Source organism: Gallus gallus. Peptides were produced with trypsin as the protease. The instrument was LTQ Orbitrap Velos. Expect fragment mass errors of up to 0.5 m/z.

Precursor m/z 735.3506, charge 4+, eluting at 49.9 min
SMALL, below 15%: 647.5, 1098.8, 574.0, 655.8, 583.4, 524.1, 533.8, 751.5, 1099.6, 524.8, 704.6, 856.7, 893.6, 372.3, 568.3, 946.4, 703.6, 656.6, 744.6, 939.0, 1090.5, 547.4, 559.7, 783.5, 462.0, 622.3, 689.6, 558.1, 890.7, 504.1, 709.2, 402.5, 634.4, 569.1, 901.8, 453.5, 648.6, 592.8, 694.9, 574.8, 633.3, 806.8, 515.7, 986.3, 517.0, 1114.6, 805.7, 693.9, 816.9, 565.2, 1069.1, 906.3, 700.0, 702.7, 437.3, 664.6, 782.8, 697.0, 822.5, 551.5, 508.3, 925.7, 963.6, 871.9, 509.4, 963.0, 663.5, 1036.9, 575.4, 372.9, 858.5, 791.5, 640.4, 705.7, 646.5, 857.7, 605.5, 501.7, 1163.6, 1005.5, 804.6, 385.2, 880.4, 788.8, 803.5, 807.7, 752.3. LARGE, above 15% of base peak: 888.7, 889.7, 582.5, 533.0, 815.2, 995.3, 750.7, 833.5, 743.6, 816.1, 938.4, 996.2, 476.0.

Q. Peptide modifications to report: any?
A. Yes, this peptide carries oxidation on M14 and carbamidomethylation on C16.

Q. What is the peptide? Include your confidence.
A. THHQANNFNVFEGM[+15.9949]VC[+57.0215]HGVPVATISR (confidence 0.99)

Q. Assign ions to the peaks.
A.
y16^2	888.7
b10^2	582.5
b9^2	533.0
y15^2	815.2
y18^2	995.3
y14^2	750.7
y7	743.6
y17^2	938.4
b19^2	1098.8
b11^2	655.8
y7 M+1	744.6
y5	547.4